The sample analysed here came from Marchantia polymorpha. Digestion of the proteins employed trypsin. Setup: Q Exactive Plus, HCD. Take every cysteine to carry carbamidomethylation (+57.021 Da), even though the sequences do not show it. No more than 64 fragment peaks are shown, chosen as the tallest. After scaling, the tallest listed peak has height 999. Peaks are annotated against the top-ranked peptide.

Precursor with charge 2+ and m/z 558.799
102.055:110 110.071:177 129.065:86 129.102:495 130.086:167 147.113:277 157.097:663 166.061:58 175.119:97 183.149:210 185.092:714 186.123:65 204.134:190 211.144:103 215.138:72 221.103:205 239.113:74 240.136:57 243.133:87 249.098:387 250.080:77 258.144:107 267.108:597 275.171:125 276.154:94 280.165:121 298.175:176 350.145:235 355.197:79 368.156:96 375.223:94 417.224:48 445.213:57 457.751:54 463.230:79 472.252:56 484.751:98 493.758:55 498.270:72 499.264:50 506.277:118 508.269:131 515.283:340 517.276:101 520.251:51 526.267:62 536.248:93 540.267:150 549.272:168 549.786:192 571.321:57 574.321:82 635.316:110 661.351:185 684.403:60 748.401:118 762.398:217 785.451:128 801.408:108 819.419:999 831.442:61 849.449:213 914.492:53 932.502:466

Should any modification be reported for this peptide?
No, none.

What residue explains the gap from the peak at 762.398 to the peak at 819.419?
The gap amounts to 57.021; the matching residue is glycine (G) at residue mass 57.021.

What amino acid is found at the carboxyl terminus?
That is lysine (K).

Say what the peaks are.
E immonium at 102.055, y1-H2O at 129.102, y1-NH3 at 130.086, y1 at 147.113, a2 at 157.097, internal PL-CO at 183.149, b2 at 185.092, internal PL at 211.144, y2-H2O at 258.144, y2 at 276.154, b3-H2O at 280.165, b3 at 298.175, b4 at 355.197, y3 at 375.223, y9-H2O++ at 457.751, y10-H2O++ at 506.277, y10++ at 515.283, y5 at 574.321, y6 at 661.351, y7 at 762.398, y8-H2O at 801.408, y8 at 819.419, y9-H2O at 914.492, y9 at 932.502

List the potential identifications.
SPLGTSAQVEK
Estimated confidence: confident
Looks chimeric with: EHTLVNM(ox)AGK/2 at m/z 558.28, with y2 at 204.134, b2 at 267.108, y3 at 275.171, b3 at 368.156, y5 at 536.248, y6 at 635.316, y7 at 748.401, y8 at 849.449